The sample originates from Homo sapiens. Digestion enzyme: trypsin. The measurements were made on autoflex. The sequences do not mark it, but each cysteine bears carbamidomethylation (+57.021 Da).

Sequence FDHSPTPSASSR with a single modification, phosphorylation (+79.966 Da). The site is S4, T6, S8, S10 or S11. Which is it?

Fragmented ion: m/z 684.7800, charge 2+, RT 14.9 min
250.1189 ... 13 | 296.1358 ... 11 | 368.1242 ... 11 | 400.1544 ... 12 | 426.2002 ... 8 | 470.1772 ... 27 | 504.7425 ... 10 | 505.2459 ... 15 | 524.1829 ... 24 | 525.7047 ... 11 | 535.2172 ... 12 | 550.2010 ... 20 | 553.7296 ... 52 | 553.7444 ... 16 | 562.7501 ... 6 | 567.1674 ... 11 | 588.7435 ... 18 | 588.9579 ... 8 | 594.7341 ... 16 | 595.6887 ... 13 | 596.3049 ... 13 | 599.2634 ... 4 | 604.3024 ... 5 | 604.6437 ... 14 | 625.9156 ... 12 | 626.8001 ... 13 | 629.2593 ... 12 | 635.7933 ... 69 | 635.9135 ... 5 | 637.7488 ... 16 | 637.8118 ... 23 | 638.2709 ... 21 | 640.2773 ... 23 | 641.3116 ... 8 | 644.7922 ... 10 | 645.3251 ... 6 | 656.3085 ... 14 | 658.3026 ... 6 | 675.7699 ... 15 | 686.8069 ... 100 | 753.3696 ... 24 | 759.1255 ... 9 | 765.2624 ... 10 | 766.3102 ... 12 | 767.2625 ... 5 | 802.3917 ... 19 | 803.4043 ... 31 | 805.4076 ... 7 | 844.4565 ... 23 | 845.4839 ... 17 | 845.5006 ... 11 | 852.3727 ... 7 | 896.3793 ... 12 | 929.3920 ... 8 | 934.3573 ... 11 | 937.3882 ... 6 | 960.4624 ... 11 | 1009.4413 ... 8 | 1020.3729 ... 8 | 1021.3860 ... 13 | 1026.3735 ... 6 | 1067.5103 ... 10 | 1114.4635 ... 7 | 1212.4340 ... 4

Putting the modification on S4 matches b4 at 567.1674 and y8 at 802.3917; putting it on T6 does not. Agreement with b4 at 567.1674, b6 at 765.2624 and y8 at 802.3917 is found for S4 but not for S8. Fits S4, not S10: b4 at 567.1674, b6 at 765.2624 and y8 at 802.3917. The modification is on S4: FDHS[+79.9663]PTPSASSR.

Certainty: high
Assignments:
* 635.7933 = p-H3PO4++
* 553.7296 = y10++
* 802.3917 = y8
* 675.7699 = p-H2O++
* 400.1544 = b3
* 567.1674 = b4
* 504.7425 = y10-H3PO4++
* 765.2624 = b6
* 1020.3729 = b9
* 1009.4413 = b10-H3PO4
* 604.3024 = y6